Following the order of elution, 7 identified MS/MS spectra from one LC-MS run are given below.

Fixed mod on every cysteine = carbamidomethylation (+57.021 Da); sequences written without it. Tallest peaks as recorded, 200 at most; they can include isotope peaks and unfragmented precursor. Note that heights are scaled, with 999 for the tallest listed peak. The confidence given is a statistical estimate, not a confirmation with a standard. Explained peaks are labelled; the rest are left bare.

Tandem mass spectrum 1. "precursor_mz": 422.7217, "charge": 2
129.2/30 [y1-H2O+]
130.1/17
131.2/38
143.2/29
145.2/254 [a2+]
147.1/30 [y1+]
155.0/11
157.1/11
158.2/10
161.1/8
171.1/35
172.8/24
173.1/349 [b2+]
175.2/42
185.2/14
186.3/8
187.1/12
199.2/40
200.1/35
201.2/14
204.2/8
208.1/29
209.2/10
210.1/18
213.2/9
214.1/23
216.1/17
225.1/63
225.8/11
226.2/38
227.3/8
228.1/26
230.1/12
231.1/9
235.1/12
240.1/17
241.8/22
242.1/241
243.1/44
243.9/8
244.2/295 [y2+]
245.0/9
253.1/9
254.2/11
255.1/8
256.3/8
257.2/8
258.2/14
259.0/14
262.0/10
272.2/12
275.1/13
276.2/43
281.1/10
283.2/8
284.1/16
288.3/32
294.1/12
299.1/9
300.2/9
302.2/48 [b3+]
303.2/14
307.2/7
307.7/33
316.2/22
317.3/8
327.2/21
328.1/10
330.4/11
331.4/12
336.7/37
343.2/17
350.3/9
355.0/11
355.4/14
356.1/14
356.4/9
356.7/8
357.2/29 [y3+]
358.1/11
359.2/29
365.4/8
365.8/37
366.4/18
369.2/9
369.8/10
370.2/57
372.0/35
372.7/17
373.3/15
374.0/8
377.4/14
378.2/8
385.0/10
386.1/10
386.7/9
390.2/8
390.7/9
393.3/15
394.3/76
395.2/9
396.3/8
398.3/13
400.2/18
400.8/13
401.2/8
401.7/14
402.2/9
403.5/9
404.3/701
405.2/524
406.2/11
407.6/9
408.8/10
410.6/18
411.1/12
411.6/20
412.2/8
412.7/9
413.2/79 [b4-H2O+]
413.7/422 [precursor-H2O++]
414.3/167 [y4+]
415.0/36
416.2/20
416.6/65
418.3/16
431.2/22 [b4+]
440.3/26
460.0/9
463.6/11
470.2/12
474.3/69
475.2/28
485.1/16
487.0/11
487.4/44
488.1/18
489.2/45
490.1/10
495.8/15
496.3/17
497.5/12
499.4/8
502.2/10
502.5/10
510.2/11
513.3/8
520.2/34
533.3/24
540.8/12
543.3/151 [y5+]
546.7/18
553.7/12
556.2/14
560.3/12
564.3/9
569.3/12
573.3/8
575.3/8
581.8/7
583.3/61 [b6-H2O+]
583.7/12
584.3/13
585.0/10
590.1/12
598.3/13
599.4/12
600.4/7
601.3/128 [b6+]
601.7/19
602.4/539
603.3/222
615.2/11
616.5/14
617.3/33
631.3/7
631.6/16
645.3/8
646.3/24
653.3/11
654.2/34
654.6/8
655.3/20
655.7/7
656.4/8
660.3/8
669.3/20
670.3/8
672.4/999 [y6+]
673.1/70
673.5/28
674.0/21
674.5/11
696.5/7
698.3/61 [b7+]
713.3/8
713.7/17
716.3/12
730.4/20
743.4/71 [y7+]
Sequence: TAEEGLPK
Match confidence: confident, 99%
Elemental formula: C36H61N9O14 | Mass error: -5.9 ppm | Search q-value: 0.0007 | Protein match: Malate dehydrogenase (AB1Y20_018325, A0AB34JRL4) | Organism: Prymnesium parvum | Observed mass: 843.429 Da | Stretches of unproven order: none

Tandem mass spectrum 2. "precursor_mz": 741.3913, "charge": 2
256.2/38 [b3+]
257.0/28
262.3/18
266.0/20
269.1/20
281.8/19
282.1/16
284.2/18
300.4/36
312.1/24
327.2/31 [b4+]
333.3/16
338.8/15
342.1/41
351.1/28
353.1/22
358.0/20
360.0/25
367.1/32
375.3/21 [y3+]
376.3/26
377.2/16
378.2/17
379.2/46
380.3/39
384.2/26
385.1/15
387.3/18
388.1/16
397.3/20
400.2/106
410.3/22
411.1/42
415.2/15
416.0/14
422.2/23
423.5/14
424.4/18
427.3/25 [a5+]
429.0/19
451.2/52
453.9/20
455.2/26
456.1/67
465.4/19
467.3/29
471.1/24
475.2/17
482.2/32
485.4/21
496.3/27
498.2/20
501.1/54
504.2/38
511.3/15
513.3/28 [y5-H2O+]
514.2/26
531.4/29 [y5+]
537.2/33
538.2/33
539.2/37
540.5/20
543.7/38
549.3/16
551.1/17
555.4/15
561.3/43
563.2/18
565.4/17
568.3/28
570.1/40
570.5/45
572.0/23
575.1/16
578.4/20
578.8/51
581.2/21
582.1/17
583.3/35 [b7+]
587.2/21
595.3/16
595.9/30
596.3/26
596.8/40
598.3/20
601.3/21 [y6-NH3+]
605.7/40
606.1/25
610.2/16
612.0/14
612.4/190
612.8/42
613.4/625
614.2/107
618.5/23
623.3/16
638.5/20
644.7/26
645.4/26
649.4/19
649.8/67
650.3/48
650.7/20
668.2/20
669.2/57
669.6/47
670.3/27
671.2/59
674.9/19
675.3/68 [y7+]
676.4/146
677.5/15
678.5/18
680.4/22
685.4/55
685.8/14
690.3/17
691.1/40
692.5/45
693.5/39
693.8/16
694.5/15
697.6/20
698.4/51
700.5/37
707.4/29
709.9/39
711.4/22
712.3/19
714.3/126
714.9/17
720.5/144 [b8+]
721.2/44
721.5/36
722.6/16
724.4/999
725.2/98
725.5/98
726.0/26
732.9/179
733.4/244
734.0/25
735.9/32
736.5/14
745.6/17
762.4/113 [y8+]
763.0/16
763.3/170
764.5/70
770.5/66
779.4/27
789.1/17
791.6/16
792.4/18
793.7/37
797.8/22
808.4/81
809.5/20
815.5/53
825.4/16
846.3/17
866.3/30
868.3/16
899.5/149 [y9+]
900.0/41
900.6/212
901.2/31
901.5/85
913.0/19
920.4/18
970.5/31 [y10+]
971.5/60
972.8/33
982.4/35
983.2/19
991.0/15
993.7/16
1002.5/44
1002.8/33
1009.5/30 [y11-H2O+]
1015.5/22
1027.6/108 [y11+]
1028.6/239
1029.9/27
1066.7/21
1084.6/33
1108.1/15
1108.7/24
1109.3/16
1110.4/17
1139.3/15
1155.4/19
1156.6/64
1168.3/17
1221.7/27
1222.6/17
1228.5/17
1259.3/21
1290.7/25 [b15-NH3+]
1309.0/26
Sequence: LAAAQGAHSGSGVLSR
Match confidence: confident, 99%
Elemental formula: C61H104N22O21 | Mass error: -4.4 ppm | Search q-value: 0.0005 | Protein match: Peroxin-14 (AB1Y20_010780, A0AB34ISA7) | Organism: Prymnesium parvum | Observed mass: 1480.768 Da | Stretches of unproven order: L1-A3, G10-S11, G12-V13, L14-R16

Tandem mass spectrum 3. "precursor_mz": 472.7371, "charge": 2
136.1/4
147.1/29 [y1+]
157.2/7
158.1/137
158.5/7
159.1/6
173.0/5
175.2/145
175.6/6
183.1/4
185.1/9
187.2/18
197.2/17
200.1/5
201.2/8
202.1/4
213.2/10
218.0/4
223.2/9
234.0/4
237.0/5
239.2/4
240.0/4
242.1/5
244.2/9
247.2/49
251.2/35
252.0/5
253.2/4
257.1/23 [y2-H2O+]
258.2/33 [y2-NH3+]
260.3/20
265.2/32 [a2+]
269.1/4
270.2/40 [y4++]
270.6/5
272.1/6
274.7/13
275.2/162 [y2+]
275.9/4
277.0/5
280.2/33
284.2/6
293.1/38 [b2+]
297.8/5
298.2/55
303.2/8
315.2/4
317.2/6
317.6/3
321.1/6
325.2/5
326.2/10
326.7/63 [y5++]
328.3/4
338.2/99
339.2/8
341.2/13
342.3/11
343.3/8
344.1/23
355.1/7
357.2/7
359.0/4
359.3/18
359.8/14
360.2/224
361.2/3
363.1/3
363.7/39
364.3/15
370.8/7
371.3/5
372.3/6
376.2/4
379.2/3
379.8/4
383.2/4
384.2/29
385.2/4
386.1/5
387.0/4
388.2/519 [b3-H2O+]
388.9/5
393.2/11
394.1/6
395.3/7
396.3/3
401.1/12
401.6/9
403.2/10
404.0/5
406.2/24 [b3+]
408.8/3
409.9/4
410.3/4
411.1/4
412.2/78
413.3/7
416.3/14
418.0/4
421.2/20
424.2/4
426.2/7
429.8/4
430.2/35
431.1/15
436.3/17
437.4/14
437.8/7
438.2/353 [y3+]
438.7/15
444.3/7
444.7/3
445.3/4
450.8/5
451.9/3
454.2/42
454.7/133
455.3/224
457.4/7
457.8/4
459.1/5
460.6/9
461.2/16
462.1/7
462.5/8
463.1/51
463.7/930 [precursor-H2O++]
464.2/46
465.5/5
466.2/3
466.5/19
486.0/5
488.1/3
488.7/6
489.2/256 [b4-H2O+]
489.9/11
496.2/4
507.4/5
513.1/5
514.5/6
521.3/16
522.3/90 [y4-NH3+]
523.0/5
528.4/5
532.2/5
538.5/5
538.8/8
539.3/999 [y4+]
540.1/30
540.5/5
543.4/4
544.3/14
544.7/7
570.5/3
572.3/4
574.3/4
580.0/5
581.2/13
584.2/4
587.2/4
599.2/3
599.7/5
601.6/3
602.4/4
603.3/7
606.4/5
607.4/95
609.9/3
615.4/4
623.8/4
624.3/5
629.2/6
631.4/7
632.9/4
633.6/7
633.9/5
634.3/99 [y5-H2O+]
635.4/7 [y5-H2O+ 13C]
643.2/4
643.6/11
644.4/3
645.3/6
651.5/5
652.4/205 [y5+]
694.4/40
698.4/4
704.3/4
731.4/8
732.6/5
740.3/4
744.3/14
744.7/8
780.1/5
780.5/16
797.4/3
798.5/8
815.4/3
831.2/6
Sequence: EYITYQK
Match confidence: confident, 98%
Elemental formula: C44H65N9O14 | Mass error: -5.8 ppm | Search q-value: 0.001 | Protein match: Centrosomal protein of 162 kDa (AB1Y20_020749, A0AB34JYA7) | Organism: Prymnesium parvum | Observed mass: 943.460 Da | Stretches of unproven order: E1-Y2

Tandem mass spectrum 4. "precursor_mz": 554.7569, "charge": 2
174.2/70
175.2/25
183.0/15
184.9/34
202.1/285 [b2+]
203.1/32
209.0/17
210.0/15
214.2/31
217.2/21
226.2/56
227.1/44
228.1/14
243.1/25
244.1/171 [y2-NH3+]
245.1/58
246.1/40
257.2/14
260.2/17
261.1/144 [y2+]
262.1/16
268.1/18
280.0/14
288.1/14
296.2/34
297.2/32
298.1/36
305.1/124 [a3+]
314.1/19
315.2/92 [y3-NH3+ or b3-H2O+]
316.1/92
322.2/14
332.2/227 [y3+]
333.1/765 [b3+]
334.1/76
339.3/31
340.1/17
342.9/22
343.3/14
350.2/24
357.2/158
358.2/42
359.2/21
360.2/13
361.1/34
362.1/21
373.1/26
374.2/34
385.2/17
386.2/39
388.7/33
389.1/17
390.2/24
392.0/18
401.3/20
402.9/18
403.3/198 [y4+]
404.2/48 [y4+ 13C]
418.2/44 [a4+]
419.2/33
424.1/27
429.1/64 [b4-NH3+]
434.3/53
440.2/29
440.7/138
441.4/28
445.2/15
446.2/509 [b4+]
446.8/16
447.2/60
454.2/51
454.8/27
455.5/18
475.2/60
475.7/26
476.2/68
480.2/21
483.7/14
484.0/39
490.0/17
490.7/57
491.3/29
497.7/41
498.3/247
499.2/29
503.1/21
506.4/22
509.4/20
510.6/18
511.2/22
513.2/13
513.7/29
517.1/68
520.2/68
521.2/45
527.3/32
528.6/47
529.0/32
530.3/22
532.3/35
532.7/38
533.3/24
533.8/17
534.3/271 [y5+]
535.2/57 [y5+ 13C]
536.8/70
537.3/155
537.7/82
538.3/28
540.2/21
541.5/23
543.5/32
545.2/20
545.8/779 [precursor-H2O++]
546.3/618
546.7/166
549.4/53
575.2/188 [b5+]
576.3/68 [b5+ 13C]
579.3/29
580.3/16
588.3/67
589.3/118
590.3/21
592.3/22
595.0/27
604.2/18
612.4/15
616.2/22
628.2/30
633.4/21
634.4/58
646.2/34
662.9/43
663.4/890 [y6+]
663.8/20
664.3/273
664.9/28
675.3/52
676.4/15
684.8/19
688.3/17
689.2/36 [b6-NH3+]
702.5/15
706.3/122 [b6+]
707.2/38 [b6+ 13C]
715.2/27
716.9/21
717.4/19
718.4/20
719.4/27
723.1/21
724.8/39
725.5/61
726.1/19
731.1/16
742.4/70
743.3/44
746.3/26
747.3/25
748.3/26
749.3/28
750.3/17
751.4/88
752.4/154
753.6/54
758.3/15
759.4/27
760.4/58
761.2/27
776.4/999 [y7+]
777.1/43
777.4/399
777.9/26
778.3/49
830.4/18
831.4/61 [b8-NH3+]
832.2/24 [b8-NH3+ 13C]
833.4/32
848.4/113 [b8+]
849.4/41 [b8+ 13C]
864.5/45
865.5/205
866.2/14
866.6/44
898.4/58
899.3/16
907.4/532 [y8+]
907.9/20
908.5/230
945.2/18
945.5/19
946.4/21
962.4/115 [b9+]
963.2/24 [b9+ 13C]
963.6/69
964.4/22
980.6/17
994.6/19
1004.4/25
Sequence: NSMIEMAANK
Match confidence: confident, 99%
Elemental formula: C44H77N13O16S2 | Mass error: -5.4 ppm | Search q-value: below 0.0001 | Protein match: BRK domain-containing protein (AB1Y20_013409, A0AB34IFQ7) | Organism: Prymnesium parvum | Observed mass: 1107.499 Da | Stretches of unproven order: N1-S2

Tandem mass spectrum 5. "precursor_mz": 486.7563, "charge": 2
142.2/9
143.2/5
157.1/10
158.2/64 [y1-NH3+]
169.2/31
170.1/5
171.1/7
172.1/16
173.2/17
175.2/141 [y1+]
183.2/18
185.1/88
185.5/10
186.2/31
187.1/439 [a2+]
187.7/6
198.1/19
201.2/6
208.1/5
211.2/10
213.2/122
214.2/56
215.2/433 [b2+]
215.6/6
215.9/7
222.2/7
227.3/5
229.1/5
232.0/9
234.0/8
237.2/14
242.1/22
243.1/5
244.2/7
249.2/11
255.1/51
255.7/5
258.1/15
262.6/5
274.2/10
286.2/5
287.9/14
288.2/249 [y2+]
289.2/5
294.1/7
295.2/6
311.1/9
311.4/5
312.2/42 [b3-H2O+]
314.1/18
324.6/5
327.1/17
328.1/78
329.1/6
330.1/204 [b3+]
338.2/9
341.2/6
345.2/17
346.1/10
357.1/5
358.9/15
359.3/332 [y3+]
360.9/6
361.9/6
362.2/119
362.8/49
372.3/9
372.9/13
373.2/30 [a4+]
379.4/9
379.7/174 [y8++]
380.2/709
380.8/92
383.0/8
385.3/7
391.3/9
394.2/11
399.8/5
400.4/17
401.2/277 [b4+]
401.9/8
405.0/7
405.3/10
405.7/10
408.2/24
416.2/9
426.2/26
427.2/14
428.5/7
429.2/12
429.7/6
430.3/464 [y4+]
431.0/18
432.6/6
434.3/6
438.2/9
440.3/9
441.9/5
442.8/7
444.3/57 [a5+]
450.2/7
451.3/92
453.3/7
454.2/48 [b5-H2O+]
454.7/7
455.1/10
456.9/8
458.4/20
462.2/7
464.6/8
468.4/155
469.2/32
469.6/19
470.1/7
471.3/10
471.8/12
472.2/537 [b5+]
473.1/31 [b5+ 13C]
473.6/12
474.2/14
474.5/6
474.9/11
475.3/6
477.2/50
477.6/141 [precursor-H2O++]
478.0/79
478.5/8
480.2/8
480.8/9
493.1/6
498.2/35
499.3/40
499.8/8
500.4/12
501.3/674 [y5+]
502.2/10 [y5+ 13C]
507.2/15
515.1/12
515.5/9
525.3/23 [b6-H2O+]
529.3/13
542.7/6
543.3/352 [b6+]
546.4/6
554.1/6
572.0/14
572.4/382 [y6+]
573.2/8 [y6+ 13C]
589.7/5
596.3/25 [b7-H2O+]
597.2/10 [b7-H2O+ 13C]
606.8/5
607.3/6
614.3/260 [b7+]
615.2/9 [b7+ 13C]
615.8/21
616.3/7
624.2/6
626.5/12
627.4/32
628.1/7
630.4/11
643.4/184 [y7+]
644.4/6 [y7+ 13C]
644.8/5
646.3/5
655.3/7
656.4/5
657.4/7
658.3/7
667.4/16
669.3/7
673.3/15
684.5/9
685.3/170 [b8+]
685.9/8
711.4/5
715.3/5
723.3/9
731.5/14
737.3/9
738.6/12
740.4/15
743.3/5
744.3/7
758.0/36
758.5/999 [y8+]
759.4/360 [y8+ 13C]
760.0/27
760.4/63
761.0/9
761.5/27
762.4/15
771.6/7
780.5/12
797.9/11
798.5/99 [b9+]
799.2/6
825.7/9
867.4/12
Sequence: DVDAAAAALR
Match confidence: confident, 99%
Elemental formula: C40H69N13O15 | Mass error: -5.7 ppm | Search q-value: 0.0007 | Protein match: Plasma membrane ATPase (AB1Y20_014485, A0AB34IDV0) | Organism: Prymnesium parvum | Observed mass: 971.498 Da | Stretches of unproven order: D1-V2

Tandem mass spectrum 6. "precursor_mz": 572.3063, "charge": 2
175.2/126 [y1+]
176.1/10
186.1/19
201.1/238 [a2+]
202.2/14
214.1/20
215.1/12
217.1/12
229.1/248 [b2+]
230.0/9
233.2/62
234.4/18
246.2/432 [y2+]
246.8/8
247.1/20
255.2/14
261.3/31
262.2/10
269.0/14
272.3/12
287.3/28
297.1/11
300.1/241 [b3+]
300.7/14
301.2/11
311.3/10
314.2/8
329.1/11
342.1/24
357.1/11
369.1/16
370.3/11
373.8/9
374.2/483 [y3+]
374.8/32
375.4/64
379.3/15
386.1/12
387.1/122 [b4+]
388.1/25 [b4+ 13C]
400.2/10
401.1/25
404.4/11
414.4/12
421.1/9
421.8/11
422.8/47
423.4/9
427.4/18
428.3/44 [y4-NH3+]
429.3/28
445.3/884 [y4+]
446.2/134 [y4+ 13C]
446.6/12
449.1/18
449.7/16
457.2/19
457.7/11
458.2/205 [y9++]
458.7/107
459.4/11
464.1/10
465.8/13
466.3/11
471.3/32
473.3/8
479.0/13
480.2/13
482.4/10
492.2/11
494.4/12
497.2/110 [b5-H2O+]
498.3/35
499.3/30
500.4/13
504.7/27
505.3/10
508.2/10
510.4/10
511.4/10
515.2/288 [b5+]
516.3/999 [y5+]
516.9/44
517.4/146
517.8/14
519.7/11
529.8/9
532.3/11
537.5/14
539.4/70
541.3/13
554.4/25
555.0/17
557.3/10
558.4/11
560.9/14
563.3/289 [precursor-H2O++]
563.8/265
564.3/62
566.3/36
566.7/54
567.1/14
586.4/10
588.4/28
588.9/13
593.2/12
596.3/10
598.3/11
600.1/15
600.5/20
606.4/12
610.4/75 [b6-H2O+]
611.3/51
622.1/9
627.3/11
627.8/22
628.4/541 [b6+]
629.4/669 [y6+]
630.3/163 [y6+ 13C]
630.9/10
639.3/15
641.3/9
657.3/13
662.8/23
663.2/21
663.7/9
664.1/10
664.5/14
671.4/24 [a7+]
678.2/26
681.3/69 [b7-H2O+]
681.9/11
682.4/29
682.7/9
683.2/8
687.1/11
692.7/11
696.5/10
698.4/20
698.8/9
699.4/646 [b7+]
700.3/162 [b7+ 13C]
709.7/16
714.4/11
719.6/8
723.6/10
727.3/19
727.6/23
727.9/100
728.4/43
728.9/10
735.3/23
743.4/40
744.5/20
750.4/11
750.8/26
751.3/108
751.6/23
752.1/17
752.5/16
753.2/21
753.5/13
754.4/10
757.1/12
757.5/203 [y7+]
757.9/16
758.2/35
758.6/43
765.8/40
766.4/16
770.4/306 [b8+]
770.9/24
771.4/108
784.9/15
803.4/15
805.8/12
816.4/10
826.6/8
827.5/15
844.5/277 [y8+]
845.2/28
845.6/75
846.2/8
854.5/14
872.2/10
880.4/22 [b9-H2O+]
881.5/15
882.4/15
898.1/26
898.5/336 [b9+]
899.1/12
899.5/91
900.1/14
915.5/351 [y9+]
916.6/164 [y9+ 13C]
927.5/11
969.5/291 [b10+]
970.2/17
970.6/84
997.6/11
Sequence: DIASQIAAQAR
Match confidence: confident, 99%
Elemental formula: C47H82N16O17 | Mass error: -5.5 ppm | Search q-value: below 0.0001 | Protein match: DNA/RNA-binding protein Alba-like domain-containing protein (AB1Y20_020236, A0AB34JXC9) | Organism: Prymnesium parvum | Observed mass: 1142.598 Da | Stretches of unproven order: D1-I2

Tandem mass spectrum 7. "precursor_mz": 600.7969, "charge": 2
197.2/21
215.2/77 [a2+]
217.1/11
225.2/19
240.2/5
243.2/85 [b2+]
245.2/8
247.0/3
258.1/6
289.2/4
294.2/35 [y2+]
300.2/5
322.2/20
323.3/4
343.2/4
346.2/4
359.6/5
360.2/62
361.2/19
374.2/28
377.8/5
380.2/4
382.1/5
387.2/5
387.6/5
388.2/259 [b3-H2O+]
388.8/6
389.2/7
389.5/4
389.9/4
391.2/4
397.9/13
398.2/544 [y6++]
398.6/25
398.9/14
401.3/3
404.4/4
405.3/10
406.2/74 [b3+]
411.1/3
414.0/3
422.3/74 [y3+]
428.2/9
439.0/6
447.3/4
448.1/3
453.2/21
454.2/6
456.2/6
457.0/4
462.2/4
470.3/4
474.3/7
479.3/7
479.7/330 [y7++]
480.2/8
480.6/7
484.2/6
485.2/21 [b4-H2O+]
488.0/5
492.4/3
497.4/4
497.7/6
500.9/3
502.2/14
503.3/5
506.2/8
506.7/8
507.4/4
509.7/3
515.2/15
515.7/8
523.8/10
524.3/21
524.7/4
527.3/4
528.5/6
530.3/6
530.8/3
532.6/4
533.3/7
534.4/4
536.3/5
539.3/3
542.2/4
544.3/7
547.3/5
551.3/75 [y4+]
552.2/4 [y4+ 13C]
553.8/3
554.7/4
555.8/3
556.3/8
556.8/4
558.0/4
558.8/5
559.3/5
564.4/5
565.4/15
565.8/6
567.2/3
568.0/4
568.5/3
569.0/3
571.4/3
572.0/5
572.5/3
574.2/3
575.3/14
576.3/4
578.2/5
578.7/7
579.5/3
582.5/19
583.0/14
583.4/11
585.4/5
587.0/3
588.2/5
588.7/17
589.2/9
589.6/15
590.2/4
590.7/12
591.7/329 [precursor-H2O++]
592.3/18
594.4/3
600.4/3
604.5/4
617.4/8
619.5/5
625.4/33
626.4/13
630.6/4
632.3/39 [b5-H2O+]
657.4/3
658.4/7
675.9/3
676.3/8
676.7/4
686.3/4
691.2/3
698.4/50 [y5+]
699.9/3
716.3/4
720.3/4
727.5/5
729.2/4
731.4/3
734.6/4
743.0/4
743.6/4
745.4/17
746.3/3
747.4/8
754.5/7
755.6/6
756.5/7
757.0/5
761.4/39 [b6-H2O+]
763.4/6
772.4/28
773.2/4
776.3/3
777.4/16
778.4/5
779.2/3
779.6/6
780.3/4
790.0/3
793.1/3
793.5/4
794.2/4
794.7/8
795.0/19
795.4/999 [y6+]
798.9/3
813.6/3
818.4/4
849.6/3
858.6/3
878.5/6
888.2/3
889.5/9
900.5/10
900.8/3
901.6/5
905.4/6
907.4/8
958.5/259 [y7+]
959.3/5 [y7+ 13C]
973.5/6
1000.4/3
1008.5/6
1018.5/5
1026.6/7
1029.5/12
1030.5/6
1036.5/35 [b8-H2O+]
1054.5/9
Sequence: EIYPFEQFK
Match confidence: confident, 99%
Elemental formula: C59H81N11O16 | Mass error: -5.8 ppm | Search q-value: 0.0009 | Protein match: ATP synthase subunit d, mitochondrial (AB1Y20_010103, A0AB34K7X9) | Organism: Prymnesium parvum | Observed mass: 1199.579 Da | Stretches of unproven order: E1-I2, F8-K9

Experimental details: Taxon: Prymnesium parvum. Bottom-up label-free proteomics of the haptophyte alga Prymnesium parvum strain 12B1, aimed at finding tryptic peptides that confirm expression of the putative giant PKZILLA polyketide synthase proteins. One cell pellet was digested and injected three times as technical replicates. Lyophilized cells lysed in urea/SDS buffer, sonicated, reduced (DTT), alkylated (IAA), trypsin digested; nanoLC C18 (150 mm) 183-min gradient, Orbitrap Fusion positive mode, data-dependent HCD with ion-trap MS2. Recorded for this sample: strain: 12B1; material: lyophilized cell pellet; extract: tryptic peptides (urea/SDS lysate). Protease: trypsin. Spectra were recorded on Orbitrap Fusion using CID fragmentation. Fragment m/z values are accurate only to about 0.5.